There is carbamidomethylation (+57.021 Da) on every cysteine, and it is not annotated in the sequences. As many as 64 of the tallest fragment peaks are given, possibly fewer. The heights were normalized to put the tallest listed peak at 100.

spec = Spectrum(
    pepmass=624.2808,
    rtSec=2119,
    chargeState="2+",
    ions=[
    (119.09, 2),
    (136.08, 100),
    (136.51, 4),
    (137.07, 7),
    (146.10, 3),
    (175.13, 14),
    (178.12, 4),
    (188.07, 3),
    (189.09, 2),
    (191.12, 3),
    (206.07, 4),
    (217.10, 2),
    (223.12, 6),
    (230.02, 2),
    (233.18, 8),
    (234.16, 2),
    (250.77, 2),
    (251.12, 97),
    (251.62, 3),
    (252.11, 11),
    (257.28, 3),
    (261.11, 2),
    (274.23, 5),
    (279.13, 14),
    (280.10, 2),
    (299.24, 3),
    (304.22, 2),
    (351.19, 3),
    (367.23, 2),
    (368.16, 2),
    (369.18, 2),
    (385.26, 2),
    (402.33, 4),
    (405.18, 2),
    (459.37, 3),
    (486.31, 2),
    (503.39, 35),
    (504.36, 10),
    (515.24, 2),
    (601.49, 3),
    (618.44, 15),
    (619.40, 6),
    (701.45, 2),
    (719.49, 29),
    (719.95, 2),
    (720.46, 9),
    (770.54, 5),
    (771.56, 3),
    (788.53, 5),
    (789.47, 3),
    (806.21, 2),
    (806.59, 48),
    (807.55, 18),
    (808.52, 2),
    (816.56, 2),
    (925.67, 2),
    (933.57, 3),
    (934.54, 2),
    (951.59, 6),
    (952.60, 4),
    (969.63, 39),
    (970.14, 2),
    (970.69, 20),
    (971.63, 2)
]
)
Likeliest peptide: DYYSTDTQVR
Assignment confidence: secure, 99%
Competing matches: none found
Elemental formula: C53H78N14O21 | Error: +0.4 ppm | Cleavage: one end was not made by the enzyme | Residues the ladder does not order: D1-Y2
Peak identities: {"136.08": "immonium Y", "175.13": "y1+", "251.12": "a2+", "257.28": "y2-NH3+", "274.23": "y2+", "279.13": "b2+", "402.33": "y3+", "503.39": "y4+", "504.36": "y4+ isotope", "618.44": "y5+", "619.40": "y5+ isotope", "701.45": "y6-H2O+", "719.49": "y6+", "788.53": "y7-H2O+", "806.59": "y7+", "807.55": "y7+ isotope", "951.59": "y8-H2O+", "969.63": "y8+"}

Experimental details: The sample was digested using trypsin. Spectra were acquired by HCD fragmentation. Low-resolution MS/MS; allow 0.5 m/z on fragment masses.